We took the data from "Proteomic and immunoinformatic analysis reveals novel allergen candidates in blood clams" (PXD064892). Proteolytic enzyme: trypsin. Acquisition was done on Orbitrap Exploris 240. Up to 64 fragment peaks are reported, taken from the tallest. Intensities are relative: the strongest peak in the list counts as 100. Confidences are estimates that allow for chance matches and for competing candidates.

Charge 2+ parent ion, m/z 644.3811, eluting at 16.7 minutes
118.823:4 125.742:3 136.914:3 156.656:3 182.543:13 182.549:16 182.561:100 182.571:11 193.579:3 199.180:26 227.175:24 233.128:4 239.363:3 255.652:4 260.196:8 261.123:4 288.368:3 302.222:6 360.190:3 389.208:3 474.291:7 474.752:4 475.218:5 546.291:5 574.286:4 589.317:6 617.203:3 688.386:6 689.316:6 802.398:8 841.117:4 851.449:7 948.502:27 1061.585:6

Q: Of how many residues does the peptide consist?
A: Peptide length = 11 residues.

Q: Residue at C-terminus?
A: Residue: lysine (K).

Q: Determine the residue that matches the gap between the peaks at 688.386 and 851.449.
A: That is a gap of 163.063, so it matches tyrosine (Y) (residue mass 163.063).

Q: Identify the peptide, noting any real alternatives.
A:
- LILPYVDVDLK (99%)

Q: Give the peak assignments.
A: {"a2": 199.180, "b2": 227.175, "y2": 260.196, "internal PYV": 360.190, "y4": 474.291, "y8^2": 474.752, "internal PYVD": 475.218, "internal PYVDV": 574.286, "y5": 589.317, "y6": 688.386, "internal PYVDVD": 689.316, "y7": 851.449, "y8": 948.502, "y9": 1061.585}

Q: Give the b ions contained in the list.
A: b2.

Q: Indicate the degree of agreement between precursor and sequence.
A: Calculated m/z: 644.3816; error: -0.7 ppm.

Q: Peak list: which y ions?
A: y2, y4, y5, y6, y7, y8 and y9.

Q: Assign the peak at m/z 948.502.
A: The ion at m/z 948.502 is y8, corresponding to the last 8 residues (PYVDVDLK), charge 1+.